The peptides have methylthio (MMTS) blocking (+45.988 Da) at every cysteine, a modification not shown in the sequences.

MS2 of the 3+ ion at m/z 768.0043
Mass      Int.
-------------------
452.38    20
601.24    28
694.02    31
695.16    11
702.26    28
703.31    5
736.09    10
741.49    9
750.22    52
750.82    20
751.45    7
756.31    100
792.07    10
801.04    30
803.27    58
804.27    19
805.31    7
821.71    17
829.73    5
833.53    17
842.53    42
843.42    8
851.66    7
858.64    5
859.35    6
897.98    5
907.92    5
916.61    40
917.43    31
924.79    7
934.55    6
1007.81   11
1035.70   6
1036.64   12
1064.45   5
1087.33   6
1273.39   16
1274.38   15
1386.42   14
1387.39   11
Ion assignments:
m/z 452.38: y4
m/z 601.24: y5
m/z 694.02: b13^2
m/z 702.26: y6
m/z 703.31: y6+i
m/z 741.49: b14-H2O^2
m/z 750.22: b14^2
m/z 792.07: b15-H2O^2
m/z 801.04: b15^2
m/z 803.27: y7
m/z 842.53: b16-H2O^2
m/z 851.66: b16^2
m/z 916.61: y8
m/z 1064.45: b20^2
m/z 1087.33: b10
m/z 1273.39: b12
m/z 1274.38: b12+i
m/z 1386.42: b13
m/z 1387.39: b13+i
Putative IDs: {"LGTFFESCGVADLITTCYGGR": "90%"}
Modifications: only the fixed ones | Elemental formula: C99H152N24O31S4 | Theoretical neutral mass: 2300.9938 Da | Precursor mass error: -1.2 ppm | Share of listed intensity explained: 58% | Precursor neutral mass: 2300.991 Da

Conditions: Derived from Bemisia tabaci. Experimental condition: material: whole adult insects; medium: cotton seedlings. The enzyme used for digestion was trypsin. Tandem mass spectra were obtained on LTQ Orbitrap Velos. Fragment m/z values are accurate only to about 0.5.